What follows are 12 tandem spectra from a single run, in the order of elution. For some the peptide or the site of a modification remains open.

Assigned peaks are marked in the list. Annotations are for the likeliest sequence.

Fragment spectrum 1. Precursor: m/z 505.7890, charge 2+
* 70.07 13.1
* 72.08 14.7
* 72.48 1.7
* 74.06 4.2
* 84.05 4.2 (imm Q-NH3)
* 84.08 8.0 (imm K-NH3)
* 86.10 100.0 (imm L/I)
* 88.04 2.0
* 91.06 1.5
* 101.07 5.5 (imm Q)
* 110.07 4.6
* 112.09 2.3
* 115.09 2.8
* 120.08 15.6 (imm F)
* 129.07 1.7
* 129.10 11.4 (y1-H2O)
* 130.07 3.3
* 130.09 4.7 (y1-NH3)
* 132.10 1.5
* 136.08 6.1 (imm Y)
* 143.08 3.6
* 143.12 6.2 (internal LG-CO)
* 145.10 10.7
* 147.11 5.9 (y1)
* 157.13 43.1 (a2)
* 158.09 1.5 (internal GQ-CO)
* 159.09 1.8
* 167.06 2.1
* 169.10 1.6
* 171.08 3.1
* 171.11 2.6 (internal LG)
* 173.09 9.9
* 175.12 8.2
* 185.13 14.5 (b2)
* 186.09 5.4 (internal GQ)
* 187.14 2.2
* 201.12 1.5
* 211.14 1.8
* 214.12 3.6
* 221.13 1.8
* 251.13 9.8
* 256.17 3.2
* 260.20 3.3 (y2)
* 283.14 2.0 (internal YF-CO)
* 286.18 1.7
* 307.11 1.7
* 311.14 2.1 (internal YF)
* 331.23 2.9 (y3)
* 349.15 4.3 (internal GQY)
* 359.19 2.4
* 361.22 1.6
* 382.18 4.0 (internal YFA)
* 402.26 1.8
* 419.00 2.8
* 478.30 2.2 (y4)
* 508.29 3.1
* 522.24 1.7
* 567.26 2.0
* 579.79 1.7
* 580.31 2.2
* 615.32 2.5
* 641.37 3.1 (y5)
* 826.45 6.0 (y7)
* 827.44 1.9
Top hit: ALGQYFAIK
Estimated confidence: 0.85
Could also be: none close
PTMs: none
Elemental formula: C49H75N11O12
Monoisotopic mass: 1009.5597 Da
Precursor error: +3.7 ppm
Bond coverage: 6 of 8
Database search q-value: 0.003
Protein: Tetratricopeptide repeat protein (NITMOv2_3816, A0A0K2GGZ1)
Location: 103-111

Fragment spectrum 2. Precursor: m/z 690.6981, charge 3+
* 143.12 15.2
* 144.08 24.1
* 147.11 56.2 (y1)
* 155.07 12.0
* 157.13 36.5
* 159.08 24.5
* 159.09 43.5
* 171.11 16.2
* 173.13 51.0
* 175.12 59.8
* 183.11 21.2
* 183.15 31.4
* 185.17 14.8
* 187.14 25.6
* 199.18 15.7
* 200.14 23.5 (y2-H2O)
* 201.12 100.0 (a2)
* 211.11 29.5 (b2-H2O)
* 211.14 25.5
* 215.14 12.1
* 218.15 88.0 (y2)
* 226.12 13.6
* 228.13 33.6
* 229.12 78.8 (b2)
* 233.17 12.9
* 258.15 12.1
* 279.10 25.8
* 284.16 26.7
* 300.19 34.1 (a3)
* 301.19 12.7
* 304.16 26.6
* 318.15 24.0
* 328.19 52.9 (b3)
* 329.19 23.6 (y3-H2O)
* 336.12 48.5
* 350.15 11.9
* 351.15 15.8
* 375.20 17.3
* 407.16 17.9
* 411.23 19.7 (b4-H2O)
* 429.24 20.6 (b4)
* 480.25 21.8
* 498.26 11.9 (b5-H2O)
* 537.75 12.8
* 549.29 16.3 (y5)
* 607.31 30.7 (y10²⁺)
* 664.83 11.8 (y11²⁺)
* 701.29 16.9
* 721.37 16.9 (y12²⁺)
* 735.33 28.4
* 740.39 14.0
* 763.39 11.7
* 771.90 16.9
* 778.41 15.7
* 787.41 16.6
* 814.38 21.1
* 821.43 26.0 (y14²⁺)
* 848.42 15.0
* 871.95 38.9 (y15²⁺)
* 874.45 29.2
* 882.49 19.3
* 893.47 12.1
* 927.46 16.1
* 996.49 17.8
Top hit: (fo)-SLVTSLLDHERIETTEAK
Estimated confidence: 0.90
Could also be: none close
PTMs: formylation on the N-terminus
Elemental formula: C88H148N24O33
Monoisotopic mass: 2069.0641 Da
Precursor error: +4.1 ppm
Bond coverage: 9 of 17
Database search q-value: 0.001
Protein: Large ribosomal subunit protein bL17 (rplQ, A0A0K2GAN0)
Location: 23-40

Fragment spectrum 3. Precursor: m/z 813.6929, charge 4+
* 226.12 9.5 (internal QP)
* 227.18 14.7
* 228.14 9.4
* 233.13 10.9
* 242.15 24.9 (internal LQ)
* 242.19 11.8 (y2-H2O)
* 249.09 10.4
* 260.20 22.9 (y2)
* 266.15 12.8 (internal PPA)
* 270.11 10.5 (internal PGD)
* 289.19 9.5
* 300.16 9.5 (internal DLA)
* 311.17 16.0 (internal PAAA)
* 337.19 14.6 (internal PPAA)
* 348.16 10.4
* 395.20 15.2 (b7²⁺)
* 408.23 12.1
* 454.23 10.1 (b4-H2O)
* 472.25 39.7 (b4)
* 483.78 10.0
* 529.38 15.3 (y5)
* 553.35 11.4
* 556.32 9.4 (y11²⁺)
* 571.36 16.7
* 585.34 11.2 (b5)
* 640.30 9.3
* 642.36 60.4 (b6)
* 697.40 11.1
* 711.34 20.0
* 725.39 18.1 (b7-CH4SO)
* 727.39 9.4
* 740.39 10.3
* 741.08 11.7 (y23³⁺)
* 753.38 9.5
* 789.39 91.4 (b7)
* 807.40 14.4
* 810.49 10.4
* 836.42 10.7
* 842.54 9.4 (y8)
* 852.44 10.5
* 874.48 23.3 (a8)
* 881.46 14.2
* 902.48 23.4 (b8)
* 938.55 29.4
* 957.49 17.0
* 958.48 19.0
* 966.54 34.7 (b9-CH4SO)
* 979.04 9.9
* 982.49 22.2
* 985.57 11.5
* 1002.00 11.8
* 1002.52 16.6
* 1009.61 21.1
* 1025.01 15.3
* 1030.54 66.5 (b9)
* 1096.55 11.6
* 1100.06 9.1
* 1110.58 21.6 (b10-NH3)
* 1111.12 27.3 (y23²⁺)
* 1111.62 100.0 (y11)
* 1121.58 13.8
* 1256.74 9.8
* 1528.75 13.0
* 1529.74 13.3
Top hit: RTVDIGM(ox)LQPPAAASTDGTLKPGDLAEGIVLK at M+1
Estimated confidence: 0.90
Could also be: none close
PTMs: oxidation on M7
Elemental formula: C141H240N38O47S
Monoisotopic mass: 3249.7279 Da
Bond coverage: 10 of 31
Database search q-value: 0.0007
Protein: Penicillin-binding protein 1A (mrcA, A0A0K2GID9)
Location: 338-369

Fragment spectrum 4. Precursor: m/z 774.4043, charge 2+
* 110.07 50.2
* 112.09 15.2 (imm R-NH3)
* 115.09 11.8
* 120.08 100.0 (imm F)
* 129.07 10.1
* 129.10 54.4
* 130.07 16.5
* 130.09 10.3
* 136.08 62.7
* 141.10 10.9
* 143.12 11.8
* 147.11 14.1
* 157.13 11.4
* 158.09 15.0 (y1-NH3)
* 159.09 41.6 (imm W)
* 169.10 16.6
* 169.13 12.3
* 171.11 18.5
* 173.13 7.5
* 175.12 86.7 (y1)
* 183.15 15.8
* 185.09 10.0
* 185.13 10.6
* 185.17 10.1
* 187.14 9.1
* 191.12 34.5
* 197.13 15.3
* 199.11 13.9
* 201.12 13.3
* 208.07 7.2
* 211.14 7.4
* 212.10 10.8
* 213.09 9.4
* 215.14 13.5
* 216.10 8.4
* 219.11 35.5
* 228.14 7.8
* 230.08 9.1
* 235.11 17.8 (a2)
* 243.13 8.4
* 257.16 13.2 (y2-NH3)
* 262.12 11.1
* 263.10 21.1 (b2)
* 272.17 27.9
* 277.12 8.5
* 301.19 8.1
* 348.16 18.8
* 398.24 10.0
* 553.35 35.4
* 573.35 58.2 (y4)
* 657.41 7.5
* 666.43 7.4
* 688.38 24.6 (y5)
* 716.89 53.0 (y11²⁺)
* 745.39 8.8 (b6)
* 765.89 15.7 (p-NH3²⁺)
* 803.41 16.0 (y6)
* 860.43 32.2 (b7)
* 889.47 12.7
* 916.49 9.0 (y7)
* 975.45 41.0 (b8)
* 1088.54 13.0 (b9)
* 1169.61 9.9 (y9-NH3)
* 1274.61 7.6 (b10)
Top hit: N(deam)FVNRIDDIWVR
Estimated confidence: 0.99
Could also be: none close
PTMs: deamidation on N1
Elemental formula: C70H106N20O20
Monoisotopic mass: 1546.7892 Da
Precursor error: +3.1 ppm
Bond coverage: 9 of 11
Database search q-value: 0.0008
Protein: Putative Nitrite oxidoreductase, cytochrome c containing membrane subunit (NITMOv2_3640, A0A0K2GHE3)
Location: 347-358

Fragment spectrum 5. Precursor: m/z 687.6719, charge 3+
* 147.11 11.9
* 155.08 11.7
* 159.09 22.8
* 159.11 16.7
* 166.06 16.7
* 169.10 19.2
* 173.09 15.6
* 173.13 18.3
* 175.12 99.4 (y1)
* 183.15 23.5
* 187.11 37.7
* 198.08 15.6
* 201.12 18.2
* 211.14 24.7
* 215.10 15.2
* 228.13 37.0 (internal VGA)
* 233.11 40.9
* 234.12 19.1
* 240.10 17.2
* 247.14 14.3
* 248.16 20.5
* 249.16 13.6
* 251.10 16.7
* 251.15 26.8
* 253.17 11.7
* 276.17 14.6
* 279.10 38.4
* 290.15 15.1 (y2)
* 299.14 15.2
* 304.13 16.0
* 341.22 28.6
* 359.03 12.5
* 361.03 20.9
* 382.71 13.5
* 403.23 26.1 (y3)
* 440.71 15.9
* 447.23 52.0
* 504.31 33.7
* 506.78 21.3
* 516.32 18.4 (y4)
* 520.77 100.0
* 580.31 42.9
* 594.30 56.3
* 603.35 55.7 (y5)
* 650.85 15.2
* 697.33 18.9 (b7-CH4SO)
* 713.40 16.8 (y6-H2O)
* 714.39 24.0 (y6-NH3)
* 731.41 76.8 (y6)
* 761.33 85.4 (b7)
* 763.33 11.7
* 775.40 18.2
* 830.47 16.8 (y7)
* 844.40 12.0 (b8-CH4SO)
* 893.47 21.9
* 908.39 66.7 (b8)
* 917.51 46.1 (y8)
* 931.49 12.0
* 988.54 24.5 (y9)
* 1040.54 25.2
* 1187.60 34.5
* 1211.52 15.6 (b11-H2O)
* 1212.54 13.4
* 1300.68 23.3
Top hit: M(ox)DRVGADFYASVQSIIDR at M+2
Estimated confidence: 0.99
Could also be: none close
PTMs: oxidation on M1
Elemental formula: C88H139N25O30S
Monoisotopic mass: 2057.9840 Da
Bond coverage: 11 of 17
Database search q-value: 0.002
Protein: Elongation factor G (fusA, A0A0K2G9I2)
Location: 137-154

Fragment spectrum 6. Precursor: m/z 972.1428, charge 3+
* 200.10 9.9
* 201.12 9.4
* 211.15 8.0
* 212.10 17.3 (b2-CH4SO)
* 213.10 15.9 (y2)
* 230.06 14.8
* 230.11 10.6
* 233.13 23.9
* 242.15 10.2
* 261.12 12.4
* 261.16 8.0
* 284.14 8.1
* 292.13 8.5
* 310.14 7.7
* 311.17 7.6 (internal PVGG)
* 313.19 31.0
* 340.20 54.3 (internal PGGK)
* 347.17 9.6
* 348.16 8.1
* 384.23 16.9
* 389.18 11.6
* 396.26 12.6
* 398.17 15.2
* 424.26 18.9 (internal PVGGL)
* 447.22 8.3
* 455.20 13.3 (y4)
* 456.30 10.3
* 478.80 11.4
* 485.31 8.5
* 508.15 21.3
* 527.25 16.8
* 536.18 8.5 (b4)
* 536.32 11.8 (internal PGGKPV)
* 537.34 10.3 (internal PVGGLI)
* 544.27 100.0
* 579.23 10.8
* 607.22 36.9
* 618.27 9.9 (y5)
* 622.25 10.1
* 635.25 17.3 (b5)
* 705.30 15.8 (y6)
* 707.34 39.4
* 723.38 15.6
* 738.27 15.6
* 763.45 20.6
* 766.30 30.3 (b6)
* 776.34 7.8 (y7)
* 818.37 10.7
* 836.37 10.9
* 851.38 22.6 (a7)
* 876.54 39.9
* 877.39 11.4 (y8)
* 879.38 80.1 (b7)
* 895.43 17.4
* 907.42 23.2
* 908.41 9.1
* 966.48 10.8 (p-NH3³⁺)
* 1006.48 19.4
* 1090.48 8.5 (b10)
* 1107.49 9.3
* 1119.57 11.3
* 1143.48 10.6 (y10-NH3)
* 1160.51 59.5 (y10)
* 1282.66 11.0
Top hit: M(ox)QYD(-h2o)VMIPGGKPVGGLIPWTASYNQGH
Estimated confidence: 0.40
Could also be: none close

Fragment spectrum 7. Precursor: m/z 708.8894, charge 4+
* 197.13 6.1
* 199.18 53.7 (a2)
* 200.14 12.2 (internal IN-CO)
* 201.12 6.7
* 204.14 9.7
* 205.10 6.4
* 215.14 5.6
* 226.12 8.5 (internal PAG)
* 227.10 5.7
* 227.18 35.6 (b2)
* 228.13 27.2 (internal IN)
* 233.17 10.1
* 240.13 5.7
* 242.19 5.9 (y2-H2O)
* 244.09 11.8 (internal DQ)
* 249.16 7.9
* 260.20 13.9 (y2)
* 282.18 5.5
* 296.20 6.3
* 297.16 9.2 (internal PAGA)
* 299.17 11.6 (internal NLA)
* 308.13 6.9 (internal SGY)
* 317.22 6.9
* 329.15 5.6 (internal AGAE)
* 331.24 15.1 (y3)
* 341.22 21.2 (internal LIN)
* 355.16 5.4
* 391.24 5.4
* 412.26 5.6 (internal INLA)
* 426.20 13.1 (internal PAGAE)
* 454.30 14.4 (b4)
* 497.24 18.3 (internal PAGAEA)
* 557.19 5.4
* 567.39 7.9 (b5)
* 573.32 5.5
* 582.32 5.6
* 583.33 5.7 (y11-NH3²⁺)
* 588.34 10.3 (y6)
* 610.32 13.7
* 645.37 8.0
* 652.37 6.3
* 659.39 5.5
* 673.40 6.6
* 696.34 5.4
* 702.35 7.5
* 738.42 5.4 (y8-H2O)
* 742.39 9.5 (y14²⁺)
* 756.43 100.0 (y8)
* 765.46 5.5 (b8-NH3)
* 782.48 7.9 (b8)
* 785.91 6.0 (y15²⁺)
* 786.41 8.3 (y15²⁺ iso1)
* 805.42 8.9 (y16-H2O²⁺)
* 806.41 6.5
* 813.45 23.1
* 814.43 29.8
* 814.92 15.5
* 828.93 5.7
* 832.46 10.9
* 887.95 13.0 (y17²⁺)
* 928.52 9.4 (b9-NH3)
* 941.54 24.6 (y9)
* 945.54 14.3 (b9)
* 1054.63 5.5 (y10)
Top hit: LLINLASGYLFGSGEDQLK(cam)PAGAEALK
Estimated confidence: 0.70
Could also be: none close

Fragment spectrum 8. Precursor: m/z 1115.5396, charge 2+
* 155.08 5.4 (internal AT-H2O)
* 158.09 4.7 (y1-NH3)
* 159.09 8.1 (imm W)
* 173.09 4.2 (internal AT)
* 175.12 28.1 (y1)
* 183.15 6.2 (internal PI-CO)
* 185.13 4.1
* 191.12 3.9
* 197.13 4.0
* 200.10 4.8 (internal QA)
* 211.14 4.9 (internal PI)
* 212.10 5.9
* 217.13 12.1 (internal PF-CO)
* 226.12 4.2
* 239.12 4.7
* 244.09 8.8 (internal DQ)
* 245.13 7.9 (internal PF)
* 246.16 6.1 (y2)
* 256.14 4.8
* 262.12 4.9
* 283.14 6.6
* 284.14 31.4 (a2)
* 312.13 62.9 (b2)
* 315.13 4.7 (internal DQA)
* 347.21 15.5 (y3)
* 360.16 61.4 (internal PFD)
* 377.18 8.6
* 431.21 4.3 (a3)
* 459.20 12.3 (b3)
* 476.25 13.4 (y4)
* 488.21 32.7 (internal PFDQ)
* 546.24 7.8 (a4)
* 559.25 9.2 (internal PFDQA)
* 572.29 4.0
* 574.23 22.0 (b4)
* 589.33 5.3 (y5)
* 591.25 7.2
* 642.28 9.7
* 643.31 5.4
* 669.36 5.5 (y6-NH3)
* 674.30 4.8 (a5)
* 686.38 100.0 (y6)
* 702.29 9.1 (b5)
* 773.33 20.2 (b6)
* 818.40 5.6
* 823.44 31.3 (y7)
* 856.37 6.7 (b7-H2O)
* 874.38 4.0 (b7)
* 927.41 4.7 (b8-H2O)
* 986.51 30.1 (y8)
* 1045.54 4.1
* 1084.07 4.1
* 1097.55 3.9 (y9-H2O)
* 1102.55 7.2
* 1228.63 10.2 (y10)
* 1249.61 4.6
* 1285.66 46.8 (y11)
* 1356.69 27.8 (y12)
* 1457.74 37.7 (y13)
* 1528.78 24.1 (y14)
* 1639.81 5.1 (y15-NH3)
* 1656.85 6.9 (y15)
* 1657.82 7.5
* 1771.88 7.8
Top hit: (fo)-WPFDQATAGLEYHPIETAR
Estimated confidence: 0.85
Could also be: none close
PTMs: formylation on the N-terminus
Elemental formula: C102H144N26O31
Monoisotopic mass: 2229.0491 Da
Precursor error: +7.0 ppm
Bond coverage: 16 of 18
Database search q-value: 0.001
Protein: Putative Vitamin B12 transporter BtuB (NITMOv2_1830, A0A0K2GBC1)
Location: 580-598

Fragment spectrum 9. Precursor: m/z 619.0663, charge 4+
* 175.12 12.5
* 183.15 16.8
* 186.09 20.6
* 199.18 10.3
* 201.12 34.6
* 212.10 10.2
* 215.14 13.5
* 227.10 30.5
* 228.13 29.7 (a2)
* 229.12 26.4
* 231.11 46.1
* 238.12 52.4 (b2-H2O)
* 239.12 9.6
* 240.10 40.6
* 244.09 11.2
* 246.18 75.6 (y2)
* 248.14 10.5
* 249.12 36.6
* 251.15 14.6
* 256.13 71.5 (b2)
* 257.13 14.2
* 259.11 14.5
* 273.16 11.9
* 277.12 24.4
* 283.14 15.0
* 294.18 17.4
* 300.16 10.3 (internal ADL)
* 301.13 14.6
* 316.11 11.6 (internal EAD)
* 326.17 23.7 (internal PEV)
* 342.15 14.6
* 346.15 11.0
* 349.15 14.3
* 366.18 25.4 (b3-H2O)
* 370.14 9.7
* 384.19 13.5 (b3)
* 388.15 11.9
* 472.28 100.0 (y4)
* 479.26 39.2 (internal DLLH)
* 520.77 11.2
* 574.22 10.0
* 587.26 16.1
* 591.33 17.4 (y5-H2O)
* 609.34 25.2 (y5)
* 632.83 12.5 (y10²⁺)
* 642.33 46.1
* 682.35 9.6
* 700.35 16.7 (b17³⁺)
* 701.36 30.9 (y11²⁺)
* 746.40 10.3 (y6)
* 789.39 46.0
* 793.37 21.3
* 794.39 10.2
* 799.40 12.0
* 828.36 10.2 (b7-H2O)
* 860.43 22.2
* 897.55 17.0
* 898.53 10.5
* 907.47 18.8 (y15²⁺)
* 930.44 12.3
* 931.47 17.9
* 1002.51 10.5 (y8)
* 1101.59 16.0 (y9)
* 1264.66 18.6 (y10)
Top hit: (fo)-VQQFEADLLHYVQQHHPEVK
Estimated confidence: 0.85
Could also be: none close
PTMs: formylation on the N-terminus
Elemental formula: C112H165N31O33
Monoisotopic mass: 2472.2186 Da
Precursor error: +7.1 ppm
Bond coverage: 12 of 19
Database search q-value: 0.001
Protein: ATP synthase subunit alpha (atpA, A0A0K2G725)
Location: 453-472

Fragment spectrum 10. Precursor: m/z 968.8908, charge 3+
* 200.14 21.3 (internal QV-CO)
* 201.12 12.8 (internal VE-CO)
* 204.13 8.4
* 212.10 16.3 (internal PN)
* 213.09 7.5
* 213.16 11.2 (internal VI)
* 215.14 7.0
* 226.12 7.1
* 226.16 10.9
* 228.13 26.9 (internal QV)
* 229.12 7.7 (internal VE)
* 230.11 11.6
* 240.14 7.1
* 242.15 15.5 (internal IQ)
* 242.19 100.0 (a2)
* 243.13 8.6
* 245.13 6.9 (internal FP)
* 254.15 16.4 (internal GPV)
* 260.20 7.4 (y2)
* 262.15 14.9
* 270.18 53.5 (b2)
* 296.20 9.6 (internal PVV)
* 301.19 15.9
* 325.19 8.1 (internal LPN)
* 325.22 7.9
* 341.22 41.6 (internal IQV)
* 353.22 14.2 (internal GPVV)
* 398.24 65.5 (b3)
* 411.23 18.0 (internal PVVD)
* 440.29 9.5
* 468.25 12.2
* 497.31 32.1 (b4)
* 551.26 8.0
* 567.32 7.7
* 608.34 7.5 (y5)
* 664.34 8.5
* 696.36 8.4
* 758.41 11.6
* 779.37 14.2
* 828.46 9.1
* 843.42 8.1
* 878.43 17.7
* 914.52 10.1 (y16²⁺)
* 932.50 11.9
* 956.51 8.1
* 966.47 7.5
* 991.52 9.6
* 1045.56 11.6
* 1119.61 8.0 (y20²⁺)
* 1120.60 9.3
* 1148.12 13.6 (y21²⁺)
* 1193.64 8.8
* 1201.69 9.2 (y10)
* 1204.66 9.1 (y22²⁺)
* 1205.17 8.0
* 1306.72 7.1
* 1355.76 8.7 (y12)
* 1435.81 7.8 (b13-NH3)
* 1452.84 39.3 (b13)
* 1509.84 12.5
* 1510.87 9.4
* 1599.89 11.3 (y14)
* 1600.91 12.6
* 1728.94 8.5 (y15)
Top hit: (cam)-VIQVIGPVVDVEFPPGRLPNIYNALK
Estimated confidence: 0.70
Could also be: none close

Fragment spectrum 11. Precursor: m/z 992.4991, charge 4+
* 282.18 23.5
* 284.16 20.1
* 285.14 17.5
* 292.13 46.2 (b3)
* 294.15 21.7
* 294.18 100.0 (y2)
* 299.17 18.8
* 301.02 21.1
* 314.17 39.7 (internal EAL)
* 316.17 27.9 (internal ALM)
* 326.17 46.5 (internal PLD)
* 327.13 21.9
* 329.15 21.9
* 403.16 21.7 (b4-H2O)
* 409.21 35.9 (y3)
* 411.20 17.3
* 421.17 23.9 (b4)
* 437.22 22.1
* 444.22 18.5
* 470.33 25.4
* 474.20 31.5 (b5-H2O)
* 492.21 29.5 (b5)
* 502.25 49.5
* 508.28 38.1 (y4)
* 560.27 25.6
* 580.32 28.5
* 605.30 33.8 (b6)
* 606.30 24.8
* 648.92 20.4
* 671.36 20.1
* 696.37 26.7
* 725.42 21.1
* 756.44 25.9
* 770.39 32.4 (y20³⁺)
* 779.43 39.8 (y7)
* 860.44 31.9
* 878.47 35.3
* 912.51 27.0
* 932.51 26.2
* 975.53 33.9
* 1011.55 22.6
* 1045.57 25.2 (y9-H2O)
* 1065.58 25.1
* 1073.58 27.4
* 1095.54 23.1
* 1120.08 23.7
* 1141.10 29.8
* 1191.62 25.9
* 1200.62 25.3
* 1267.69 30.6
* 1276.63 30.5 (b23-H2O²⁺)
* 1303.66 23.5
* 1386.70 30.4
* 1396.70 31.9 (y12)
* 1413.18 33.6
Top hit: SGFEALMLPLDQLELLQREAEADFDAFHSIAVDFK at M+1
Estimated confidence: 0.75
Could also be: SGFEALMLPLDQLELLQ(deam)REAEADFDAFHSIAVDFK [0.15]
A deamidated peptide is hard to tell from a heavier isotope of the unmodified one.
Protein: Nuclear transport factor 2 family protein (NITMOv2_4187, A0A0K2GIX1)
Location: 62-96

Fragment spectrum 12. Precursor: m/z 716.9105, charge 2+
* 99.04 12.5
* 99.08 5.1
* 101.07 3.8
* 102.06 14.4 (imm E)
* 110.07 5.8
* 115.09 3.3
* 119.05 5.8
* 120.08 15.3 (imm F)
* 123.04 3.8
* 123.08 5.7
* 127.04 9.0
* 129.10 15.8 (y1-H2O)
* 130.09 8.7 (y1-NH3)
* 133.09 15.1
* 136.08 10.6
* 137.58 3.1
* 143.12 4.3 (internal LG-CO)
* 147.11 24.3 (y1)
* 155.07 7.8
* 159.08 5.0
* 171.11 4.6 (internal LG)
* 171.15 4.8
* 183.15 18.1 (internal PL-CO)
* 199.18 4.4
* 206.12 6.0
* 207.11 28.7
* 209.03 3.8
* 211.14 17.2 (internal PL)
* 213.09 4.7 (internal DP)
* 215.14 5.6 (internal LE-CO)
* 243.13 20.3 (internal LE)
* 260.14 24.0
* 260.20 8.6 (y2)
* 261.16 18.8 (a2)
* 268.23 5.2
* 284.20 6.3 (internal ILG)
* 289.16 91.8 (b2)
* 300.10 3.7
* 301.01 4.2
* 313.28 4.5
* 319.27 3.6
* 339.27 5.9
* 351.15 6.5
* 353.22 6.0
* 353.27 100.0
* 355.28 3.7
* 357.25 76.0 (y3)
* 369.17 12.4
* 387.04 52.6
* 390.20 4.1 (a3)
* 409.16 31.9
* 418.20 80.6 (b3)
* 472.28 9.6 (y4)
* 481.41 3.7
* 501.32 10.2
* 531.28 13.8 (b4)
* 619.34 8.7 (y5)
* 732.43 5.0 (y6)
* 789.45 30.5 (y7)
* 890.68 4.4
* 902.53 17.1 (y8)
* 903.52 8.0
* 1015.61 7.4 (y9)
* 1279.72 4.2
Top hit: (fo)-FLEILGIFDPLK
Estimated confidence: 0.90
Could also be: none close
PTMs: formylation on the N-terminus
Elemental formula: C71H109N13O18
Monoisotopic mass: 1431.8014 Da
Precursor error: +3.6 ppm
Bond coverage: 10 of 11
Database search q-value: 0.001
Protein: Small ribosomal subunit protein bS16 (rpsP, A0A0K2GGK0)
Location: 33-44

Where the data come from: Material from Nitrospira moscoviensis was analysed. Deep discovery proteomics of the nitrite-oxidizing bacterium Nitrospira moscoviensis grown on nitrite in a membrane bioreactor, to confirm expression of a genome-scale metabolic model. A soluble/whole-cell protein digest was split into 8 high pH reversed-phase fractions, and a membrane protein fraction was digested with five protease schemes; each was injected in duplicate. Conditions of this sample: strain: M-1; genome: NZ_CP011801.1; material: cells; medium: NOB mineral salts medium with nitrite; setting: membrane bioreactor, steady state; extract: membrane protein fraction (DDM solubilised). Proteolytic enzyme: trypsin. Source instrument: Q Exactive.